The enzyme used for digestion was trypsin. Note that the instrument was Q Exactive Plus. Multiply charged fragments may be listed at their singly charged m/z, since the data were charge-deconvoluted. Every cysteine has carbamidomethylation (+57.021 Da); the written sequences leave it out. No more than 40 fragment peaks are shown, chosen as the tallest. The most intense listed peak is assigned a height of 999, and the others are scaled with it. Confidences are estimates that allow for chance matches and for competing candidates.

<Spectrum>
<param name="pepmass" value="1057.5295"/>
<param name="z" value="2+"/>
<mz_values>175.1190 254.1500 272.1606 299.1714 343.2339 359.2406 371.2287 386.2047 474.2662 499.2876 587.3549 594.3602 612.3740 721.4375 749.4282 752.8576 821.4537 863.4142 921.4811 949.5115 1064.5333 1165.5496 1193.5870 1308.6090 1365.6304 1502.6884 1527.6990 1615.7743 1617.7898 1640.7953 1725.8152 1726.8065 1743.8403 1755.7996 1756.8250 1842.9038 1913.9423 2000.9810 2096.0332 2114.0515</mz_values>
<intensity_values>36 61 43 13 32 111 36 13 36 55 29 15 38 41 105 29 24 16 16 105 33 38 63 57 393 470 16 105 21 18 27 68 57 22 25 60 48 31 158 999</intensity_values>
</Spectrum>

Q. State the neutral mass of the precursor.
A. 2113.044 Da. Working: subtract the proton mass 1.00728 from the m/z, then multiply by 2.

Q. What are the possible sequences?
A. LSAVQLHGDEDQAYIDALR, almost certain

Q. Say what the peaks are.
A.
- 175.1190: y1
- 254.1500: b3-H2O
- 272.1606: b3
- 299.1714: int AVQ
- 343.2339: a4
- 359.2406: y3
- 371.2287: b4
- 386.2047: int SAVQ
- 474.2662: y4
- 499.2876: b5
- 587.3549: y5
- 594.3602: b6-H2O
- 612.3740: b6
- 721.4375: a7
- 749.4282: b7
- 821.4537: y7
- 863.4142: y15-H2O++
- 921.4811: b9
- 949.5115: y8
- 1064.5333: y9
- 1165.5496: b11
- 1193.5870: y10
- 1308.6090: y11
- 1365.6304: y12
- 1502.6884: y13
- 1527.6990: b14
- 1615.7743: y14
- 1640.7953: b15
- 1725.8152: y15-H2O
- 1726.8065: y15-NH3
- 1743.8403: y15
- 1842.9038: y16
- 1913.9423: y17
- 2000.9810: y18
- 2114.0515: precursor

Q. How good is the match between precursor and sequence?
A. Against the calculated m/z of 1057.5293, the error is +0.2 ppm.

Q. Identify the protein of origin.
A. Multifunctional fusion protein (trpC, A0A0M7HYN1), residues 328 to 346 (not unique: other genes encoding it, 2).

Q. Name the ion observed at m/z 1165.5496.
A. The peak at m/z 1165.5496 comes from b11, that is, the first 11 residues (LSAVQLHGDED), charge 1+.

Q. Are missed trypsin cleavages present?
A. The peptide contains none.